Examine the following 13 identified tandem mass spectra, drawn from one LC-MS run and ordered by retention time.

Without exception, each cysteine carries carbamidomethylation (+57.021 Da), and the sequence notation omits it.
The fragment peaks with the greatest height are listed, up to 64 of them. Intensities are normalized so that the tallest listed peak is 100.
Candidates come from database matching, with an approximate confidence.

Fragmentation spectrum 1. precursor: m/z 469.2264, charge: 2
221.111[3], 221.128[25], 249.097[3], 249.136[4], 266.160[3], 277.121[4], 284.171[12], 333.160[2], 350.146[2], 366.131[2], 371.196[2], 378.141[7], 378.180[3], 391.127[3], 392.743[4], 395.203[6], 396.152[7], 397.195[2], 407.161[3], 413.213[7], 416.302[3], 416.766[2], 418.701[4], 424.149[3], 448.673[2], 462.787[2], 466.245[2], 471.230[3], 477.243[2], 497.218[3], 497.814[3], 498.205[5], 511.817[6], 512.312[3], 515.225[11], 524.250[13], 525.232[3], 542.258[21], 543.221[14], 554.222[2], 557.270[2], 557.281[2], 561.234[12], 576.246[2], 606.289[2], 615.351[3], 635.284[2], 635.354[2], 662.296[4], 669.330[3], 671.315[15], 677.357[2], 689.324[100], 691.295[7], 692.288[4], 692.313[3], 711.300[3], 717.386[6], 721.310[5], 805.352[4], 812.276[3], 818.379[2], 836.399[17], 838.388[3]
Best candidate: TFFEEHK, 0.99
Mods: none; Error: +4.4 ppm; Precursor neutral mass: 936.438 Da
Interpreted peaks:
  221.128 a2
  266.160 y2-H2O
  284.171 y2
  378.141 int(EEH-H2O)
  378.180 b3-H2O
  395.203 y3-H2O
  396.152 int(EEH)
  413.213 y3
  418.701 y6++
  524.250 y4-H2O
  525.232 b4
  542.258 y4
  543.221 int(FEEH)
  671.315 y5-H2O
  689.324 y5
  818.379 y6-H2O
  836.399 y6

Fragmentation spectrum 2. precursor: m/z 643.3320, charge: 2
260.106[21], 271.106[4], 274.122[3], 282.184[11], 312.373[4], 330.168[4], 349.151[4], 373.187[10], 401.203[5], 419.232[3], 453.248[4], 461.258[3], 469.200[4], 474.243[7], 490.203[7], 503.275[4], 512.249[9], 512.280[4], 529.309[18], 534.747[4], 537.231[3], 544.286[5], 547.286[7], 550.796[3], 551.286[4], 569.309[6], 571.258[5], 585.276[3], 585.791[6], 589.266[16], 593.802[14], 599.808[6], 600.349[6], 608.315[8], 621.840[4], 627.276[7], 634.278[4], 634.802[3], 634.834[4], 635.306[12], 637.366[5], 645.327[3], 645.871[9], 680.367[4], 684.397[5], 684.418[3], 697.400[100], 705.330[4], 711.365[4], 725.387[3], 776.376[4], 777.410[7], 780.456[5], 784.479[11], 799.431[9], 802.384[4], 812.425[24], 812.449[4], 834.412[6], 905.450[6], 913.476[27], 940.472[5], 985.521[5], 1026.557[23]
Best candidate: VCITDPAPERK, 0.99
Mods: only the fixed ones; Error: -0.1 ppm; Precursor neutral mass: 1284.649 Da
Interpreted peaks:
  260.106 b2
  274.122 int(CI)
  330.168 int(ITD)
  373.187 b3
  474.243 b4
  512.280 y4-NH3
  529.309 y4
  571.258 b5-H2O
  585.276 y10-NH3++
  589.266 b5
  593.802 y10++
  600.349 y5
  680.367 y6-NH3
  697.400 y6
  812.425 y7
  913.476 y8
  1026.557 y9

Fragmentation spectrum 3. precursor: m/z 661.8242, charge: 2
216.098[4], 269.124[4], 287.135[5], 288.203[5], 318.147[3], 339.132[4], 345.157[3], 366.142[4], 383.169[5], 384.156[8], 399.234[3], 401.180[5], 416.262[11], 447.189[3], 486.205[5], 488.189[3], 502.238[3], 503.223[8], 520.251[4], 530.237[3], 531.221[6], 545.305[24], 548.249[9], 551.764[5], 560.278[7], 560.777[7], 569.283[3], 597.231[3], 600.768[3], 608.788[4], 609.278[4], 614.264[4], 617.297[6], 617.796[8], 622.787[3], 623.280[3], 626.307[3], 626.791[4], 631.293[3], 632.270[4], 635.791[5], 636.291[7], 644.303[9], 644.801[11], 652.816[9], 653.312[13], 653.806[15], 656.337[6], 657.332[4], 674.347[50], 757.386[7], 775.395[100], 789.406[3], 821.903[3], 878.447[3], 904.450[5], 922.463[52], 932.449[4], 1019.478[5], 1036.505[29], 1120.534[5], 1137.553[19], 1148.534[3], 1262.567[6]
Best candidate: ANTNFTEEQIR, 0.99
Mods: none; Error: +5.7 ppm; Precursor neutral mass: 1321.634 Da
Interpreted peaks:
  216.098 int(NT)
  269.124 b3-H2O
  287.135 b3
  288.203 y2
  383.169 b4-H2O
  384.156 b4-NH3
  399.234 y3-NH3
  401.180 b4
  416.262 y3
  520.251 a5
  530.237 b5-H2O
  531.221 b5-NH3
  545.305 y4
  548.249 b5
  560.278 y9-H2O++
  560.777 y9-NH3++
  569.283 y9++
  617.297 y10-H2O++
  617.796 y10-NH3++
  626.307 y10++
  631.293 b6-H2O
  632.270 b6-NH3
  652.816 precursor-H2O++
  653.312 precursor-NH3++
  656.337 y5-H2O
  674.347 y5
  757.386 y6-H2O
  775.395 y6
  904.450 y7-H2O
  922.463 y7
  1019.478 y8-NH3
  1036.505 y8
  1120.534 y9-NH3
  1137.553 y9
  1148.534 b10

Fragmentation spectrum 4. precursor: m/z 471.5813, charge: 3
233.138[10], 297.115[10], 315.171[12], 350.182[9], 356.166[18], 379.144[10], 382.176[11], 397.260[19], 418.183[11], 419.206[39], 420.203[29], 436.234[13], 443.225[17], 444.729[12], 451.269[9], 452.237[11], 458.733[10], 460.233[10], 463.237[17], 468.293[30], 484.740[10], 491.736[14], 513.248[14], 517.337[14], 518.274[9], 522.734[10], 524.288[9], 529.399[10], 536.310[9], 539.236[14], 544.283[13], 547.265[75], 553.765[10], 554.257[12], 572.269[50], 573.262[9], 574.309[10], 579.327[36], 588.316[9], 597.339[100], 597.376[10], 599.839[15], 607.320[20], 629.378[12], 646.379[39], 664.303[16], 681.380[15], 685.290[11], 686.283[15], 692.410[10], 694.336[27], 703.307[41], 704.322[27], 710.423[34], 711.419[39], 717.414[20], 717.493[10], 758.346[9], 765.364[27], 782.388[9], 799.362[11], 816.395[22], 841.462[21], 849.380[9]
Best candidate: KDAQEMLEALHK, 0.99
Mods: none; Error: +6.4 ppm; Precursor neutral mass: 1411.722 Da
Interpreted peaks:
  315.171 b3
  397.260 y3
  443.225 b4
  451.269 y4-NH3
  468.293 y4
  554.257 b5-H2O
  572.269 b5
  579.327 y5-H2O
  597.339 y5
  685.290 b6-H2O
  686.283 b6-NH3
  692.410 y6-H2O
  703.307 b6
  710.423 y6
  799.362 b7-NH3
  816.395 b7
  841.462 y7

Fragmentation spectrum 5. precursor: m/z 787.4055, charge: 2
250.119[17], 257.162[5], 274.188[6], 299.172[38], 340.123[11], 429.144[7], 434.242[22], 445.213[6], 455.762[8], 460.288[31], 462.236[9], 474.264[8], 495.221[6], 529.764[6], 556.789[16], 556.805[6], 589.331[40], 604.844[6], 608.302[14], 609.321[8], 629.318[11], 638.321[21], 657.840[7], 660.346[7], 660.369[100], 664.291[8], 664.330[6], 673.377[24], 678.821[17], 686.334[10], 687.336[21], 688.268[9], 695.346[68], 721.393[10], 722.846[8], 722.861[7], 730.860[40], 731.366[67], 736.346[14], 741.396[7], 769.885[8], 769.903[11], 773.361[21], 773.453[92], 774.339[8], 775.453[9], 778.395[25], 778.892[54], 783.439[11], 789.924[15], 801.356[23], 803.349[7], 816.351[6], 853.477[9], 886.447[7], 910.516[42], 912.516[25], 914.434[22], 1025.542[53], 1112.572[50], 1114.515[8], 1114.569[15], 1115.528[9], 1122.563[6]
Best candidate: LANYSDHLAESVVR, 0.99
Mods: none; Error: +4.3 ppm; Precursor neutral mass: 1572.796 Da
Interpreted peaks:
  257.162 y2-NH3
  274.188 y2
  299.172 b3
  434.242 a4
  445.213 b4-NH3
  455.762 y8++
  460.288 y4
  462.236 b4
  556.789 y10++
  589.331 y5
  629.318 y11-H2O++
  638.321 y11++
  660.369 y6
  664.291 b6
  686.334 y12-H2O++
  695.346 y12++
  730.860 y13++
  731.366 y13++ M+1
  773.361 a7
  773.453 y7
  778.395 precursor-H2O++
  778.892 precursor-NH3++
  801.356 b7
  886.447 a8
  910.516 y8
  914.434 b8
  1025.542 y9
  1112.572 y10
  1114.515 b10
  1115.528 b10 M+1

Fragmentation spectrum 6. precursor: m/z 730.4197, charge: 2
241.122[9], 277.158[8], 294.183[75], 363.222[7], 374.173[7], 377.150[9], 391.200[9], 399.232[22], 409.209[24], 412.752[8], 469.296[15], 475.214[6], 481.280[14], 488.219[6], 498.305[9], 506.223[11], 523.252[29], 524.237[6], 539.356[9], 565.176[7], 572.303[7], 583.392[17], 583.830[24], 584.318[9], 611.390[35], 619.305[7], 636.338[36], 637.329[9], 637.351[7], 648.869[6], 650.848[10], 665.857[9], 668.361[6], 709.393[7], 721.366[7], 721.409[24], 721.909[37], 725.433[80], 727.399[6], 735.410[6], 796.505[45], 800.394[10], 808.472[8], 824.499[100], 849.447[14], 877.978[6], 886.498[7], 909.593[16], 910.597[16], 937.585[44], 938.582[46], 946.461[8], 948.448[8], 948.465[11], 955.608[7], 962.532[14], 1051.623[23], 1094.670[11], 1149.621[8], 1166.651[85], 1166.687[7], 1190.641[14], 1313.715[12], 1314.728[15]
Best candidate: IREVINVLNDFK, 0.99
Mods: none; Error: +3.7 ppm; Precursor neutral mass: 1458.825 Da
Interpreted peaks:
  277.158 y2-NH3
  294.183 y2
  363.222 b6++
  391.200 y3-H2O
  399.232 b3
  409.209 y3
  412.752 b7++
  469.296 b8++
  481.280 b4-NH3
  498.305 b4
  506.223 y4-NH3
  523.252 y4
  583.392 a5
  583.830 b10++
  611.390 b5
  619.305 y5-NH3
  636.338 y5
  721.409 precursor-H2O++
  721.909 precursor-NH3++
  725.433 b6
  735.410 y6
  796.505 a7
  824.499 b7
  849.447 y7
  909.593 a8
  910.597 a8 M+1
  937.585 b8
  938.582 b8 M+1
  962.532 y8
  1051.623 b9
  1149.621 b10-NH3
  1166.651 b10
  1190.641 y10
  1313.715 b11
  1314.728 b11 M+1

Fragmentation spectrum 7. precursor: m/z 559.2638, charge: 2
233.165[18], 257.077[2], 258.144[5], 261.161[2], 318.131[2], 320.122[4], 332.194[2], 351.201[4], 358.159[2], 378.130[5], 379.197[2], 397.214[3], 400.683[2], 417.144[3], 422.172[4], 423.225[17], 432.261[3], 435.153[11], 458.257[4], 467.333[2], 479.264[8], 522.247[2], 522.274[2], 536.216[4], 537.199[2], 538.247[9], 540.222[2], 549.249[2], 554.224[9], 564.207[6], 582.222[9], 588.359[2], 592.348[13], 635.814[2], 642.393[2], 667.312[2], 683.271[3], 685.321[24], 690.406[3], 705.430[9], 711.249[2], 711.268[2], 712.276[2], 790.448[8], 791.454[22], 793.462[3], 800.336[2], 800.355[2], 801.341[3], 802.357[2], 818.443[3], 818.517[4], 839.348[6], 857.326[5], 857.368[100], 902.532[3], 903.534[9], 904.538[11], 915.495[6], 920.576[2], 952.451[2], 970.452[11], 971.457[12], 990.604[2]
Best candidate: FIGDFDFEK, 0.99
Mods: none; Error: +0.2 ppm; Precursor neutral mass: 1116.513 Da
Interpreted peaks:
  233.165 a2
  258.144 y2-H2O
  261.161 b2
  378.130 int(DFD)
  400.683 y6++
  423.225 y3
  435.153 int(GDFD)
  538.247 y4
  667.312 y5-H2O
  685.321 y5
  800.355 y6
  839.348 y7-H2O
  857.368 y7
  952.451 y8-H2O
  970.452 y8
  971.457 y8 M+1

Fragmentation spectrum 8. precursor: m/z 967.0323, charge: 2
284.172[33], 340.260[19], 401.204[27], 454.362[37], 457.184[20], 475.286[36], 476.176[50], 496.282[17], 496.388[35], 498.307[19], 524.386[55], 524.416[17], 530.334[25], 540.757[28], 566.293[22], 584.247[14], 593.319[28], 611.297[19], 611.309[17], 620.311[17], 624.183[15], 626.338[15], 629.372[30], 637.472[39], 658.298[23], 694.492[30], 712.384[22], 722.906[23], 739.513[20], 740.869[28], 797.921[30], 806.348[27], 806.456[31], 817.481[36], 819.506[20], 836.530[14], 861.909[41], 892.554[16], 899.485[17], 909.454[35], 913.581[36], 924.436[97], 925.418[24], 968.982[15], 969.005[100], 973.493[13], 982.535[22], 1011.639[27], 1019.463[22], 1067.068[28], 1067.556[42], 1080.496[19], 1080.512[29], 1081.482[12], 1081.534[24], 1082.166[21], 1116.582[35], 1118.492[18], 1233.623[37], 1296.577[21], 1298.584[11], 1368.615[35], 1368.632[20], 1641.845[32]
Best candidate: LLILLATDGVPTDNQGHR, 0.90
Mods: none; Error: +3.7 ppm; Precursor neutral mass: 1932.050 Da
Interpreted peaks:
  340.260 b3
  540.757 y10++
  611.297 y5
  637.472 b6
  740.869 y14++
  892.554 b9-H2O
  924.436 y8
  1080.512 y10
  1296.577 y12

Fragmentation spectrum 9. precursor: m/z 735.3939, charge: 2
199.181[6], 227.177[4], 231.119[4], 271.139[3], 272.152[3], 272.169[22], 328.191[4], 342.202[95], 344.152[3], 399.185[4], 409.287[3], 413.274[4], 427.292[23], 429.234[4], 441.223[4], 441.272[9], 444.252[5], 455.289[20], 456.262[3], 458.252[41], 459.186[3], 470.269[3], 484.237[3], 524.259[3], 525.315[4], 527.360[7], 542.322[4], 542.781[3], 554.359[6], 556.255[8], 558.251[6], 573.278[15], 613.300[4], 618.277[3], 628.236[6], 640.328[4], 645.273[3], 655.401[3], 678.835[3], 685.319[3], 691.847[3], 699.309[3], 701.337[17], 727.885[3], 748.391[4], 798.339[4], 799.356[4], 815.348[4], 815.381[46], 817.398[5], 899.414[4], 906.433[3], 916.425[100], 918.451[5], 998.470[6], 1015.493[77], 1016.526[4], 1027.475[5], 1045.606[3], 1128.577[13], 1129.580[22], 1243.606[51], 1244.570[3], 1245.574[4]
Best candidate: LIDIVTNQDWPR, 0.99
Mods: none; Error: +4.0 ppm; Precursor neutral mass: 1468.773 Da
Interpreted peaks:
  199.181 a2
  227.177 b2
  272.169 y2
  342.202 b3
  399.185 y6-H2O++
  427.292 a4
  429.234 int(DIVT)
  441.223 y3-NH3
  441.272 int(IDIV)
  455.289 b4
  458.252 y3
  459.186 int(TNQD)
  554.359 b5
  556.255 y4-NH3
  573.278 y4
  613.300 y10-H2O++
  655.401 b6
  701.337 y5
  815.381 y6
  916.425 y7
  998.470 y8-NH3
  1015.493 y8
  1128.577 y9
  1243.606 y10

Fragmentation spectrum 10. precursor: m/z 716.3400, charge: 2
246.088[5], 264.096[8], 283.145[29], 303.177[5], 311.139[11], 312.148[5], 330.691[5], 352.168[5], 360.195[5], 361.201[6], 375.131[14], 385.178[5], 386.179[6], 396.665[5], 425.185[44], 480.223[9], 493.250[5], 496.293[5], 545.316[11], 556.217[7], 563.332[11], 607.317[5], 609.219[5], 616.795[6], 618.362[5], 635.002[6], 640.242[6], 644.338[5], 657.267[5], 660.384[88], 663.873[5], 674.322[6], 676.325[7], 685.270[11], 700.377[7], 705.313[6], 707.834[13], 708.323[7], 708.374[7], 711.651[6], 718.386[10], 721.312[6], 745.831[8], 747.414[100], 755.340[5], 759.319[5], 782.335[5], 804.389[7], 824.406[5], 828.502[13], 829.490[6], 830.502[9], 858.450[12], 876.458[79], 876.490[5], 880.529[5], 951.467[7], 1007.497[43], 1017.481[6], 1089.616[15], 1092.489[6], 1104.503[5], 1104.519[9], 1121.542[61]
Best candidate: YFNMESPFLQR, 0.99
Mods: none; Error: +0.1 ppm; Precursor neutral mass: 1430.665 Da
Interpreted peaks:
  283.145 a2
  303.177 y2
  311.139 b2
  330.691 y5++
  375.131 int(NME)
  425.185 b3
  545.316 y4-H2O
  556.217 b4
  563.332 y4
  657.267 a5
  660.384 y5
  685.270 b5
  707.834 precursor-NH3++
  747.414 y6
  858.450 y7-H2O
  876.458 y7
  1007.497 y8
  1104.519 y9-NH3
  1121.542 y9

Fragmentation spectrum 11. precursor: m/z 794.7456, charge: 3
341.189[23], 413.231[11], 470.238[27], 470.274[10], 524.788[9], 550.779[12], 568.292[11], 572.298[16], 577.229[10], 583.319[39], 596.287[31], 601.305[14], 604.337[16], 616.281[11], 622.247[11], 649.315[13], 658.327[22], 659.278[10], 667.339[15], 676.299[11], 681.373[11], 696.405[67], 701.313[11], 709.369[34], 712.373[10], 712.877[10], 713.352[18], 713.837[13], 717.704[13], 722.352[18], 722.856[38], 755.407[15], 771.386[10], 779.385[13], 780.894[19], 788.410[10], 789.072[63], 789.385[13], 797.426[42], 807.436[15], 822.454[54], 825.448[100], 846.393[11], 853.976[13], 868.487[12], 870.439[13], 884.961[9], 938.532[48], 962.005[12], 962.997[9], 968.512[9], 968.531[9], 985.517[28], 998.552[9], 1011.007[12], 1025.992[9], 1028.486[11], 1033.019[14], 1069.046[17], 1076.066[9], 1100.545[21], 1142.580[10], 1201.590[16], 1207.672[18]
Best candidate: VFAENDIGISEPLELEHAVTAK, 0.90
Mods: none; Error: +1.5 ppm; Precursor neutral mass: 2381.215 Da
Interpreted peaks:
  604.337 y11++
  659.278 b6-NH3
  676.299 b6
  712.373 y13++
  712.877 y13++ M+1
  755.407 y7
  788.410 y15-H2O++
  789.072 precursor-NH3+++
  789.385 b7
  797.426 y15++
  846.393 b8
  853.976 y16++
  868.487 y8
  968.512 y18++
  1028.486 b10-H2O
  1033.019 y19++
  1207.672 y11

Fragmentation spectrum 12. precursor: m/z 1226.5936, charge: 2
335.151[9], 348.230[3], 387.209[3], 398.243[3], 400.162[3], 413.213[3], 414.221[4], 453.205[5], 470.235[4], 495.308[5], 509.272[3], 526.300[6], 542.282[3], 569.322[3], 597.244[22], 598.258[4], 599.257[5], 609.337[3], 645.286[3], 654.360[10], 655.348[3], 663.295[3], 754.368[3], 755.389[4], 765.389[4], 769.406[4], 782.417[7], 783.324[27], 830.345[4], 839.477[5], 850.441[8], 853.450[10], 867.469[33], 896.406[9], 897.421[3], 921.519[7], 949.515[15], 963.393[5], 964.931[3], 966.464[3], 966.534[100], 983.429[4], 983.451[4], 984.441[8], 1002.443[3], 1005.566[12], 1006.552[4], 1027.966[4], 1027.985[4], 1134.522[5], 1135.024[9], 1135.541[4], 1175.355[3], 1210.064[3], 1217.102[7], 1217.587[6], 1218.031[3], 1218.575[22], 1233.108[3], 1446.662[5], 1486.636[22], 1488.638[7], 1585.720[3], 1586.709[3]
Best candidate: IAGGVQQNVVPDQYSLWFDCR, 0.99
Mods: only the fixed ones; Error: +3.5 ppm; Precursor neutral mass: 2451.173 Da
Interpreted peaks:
  335.151 y2
  398.243 b5
  413.213 int(GVQQ)
  470.235 int(VQQN)
  509.272 b6-NH3
  526.300 b6
  597.244 y4
  654.360 b7
  783.324 y5
  839.477 a9
  850.441 b9-NH3
  867.469 b9
  896.406 y6
  949.515 b10-NH3
  966.534 b10
  983.451 y7
  1027.966 y16++
  1134.522 y19++
  1135.024 y19++ M+1
  1217.587 precursor-H2O++
  1486.636 y11
  1585.720 y12

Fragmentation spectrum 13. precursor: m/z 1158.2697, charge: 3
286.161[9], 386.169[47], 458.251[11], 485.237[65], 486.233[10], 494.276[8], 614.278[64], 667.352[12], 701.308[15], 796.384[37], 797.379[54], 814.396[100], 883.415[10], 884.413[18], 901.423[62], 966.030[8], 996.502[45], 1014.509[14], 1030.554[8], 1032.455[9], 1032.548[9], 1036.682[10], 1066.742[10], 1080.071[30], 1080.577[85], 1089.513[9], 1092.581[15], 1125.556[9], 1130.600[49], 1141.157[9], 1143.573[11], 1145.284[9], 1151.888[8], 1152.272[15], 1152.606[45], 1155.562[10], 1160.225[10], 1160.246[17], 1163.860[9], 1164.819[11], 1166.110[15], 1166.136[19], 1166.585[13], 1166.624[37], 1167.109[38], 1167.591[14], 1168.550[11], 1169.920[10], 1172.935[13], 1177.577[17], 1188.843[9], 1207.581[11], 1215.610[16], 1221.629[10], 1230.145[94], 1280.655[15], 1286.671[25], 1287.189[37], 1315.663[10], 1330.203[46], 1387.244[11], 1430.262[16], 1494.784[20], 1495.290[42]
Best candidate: AENAVESLSLQATPMGLLLSWLGAKPTEESTTK, 0.90
Mods: none; Error: +1.9 ppm; Precursor neutral mass: 3471.787 Da
Interpreted peaks:
  386.169 b4
  485.237 b5
  614.278 b6
  701.308 b7
  796.384 b8-H2O
  797.379 b8-NH3
  814.396 b8
  883.415 b9-H2O
  884.413 b9-NH3
  901.423 b9
  966.030 y18++
  996.502 b10-H2O
  1014.509 b10
  1080.071 y20++
  1125.556 b11-NH3
  1130.600 y21++
  1152.272 precursor-H2O+++
  1152.606 precursor-NH3+++
  1166.110 y22++
  1221.629 y23-NH3++
  1230.145 y23++
  1286.671 y24++
  1330.203 y25++
  1430.262 y27++
  1494.784 y28++
  1495.290 y28++ M+1

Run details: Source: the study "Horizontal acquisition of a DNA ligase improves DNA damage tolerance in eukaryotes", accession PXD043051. Source organism: Adineta vaga. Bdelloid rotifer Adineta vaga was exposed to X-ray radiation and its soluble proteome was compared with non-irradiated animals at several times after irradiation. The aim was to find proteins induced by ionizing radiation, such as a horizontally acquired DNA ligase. Sample details: material: whole animal soluble protein extract. Digest: trypsin. Measured on timsTOF Pro.